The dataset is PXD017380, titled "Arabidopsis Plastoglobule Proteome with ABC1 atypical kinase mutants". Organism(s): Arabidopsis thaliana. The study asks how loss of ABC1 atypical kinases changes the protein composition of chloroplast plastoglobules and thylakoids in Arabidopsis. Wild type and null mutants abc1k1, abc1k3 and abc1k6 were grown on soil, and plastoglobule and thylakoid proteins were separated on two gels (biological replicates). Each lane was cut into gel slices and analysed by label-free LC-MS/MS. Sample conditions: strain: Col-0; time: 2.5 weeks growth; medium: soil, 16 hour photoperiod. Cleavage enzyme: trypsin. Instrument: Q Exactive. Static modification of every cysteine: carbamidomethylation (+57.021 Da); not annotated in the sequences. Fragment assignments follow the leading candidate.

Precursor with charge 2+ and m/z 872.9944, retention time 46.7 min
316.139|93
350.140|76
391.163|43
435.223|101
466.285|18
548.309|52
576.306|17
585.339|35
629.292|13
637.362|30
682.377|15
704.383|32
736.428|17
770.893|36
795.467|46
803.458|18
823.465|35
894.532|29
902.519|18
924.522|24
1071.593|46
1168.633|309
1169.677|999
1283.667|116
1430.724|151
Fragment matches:
| m/z | ion |
|---|---|
| 704.38 | y6 |
| 803.46 | y7 |
| 902.52 | y8 |
| 1169.68 | y11 |
| 585.34 | y11²⁺ |
| 576.31 | b5 |
| 924.52 | b9-H2O |
| 548.31 | a5 |
Match: LSDFIPGLVVSELVEK
Confidence: very likely, 90%
Chemical formula: C81H133N17O25 | Monoisotopic mass: 1743.9659 Da | Matched intensity: 50% | Cleavages seen: 4 of 15 | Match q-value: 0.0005 | Neutral mass: 1743.974 Da | Residues whose order the peaks leave open: L1-I5, P6-L8, S11-K16